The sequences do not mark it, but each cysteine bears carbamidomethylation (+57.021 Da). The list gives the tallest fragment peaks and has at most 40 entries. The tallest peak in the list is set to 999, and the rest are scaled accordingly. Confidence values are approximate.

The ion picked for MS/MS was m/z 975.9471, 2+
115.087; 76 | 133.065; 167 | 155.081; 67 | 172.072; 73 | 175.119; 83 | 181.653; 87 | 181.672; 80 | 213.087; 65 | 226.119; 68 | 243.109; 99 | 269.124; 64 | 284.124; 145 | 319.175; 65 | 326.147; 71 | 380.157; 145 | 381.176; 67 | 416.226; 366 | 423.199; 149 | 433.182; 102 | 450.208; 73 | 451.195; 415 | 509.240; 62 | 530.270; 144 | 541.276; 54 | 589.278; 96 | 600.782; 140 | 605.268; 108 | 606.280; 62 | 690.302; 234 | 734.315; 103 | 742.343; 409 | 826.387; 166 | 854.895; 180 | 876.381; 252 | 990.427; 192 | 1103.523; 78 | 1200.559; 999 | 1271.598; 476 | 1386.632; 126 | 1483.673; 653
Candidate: NGAGPAPDAPLNWCNPSGR
Posterior probability: 99%
Chemical formula: C82H123N27O27S | Error: -0.3 ppm | Bond coverage: 14 of 18 | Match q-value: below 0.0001 | From protein: Glucanase (celA1, Q79G13) | Position in protein: 307-325 | Taxon: Mycobacterium tuberculosis | Stretches of unproven order: N1-G2, P5-A6, P10-L11, S17-G18
Annotated peaks: [(155.081, "internal GP"), (172.072, "b2"), (175.119, "y1"), (213.087, "internal PD"), (226.119, "internal AGP"), (243.109, "b3"), (284.124, "internal APD"), (319.175, "y3"), (380.157, "b5-NH3"), (381.176, "internal PAPD"), (416.226, "y4"), (450.208, "b6-H2O"), (451.195, "b6-NH3"), (530.270, "y5"), (600.782, "y10(2+)"), (690.302, "y6"), (734.315, "b9-NH3"), (742.343, "y13(2+)"), (826.387, "y15(2+)"), (854.895, "y16(2+)"), (876.381, "y7"), (990.427, "y8"), (1200.559, "y10"), (1271.598, "y11"), (1386.632, "y12"), (1483.673, "y13")]

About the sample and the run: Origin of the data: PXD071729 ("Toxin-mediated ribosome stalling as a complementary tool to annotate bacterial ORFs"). Taxon: Mycobacterium tuberculosis H37Rv. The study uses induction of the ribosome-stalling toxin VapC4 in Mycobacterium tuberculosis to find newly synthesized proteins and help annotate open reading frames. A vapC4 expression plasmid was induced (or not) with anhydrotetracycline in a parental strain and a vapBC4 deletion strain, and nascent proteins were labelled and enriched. Proteins were proteolysed with trypsin. Measurements were performed with Orbitrap Eclipse as the instrument.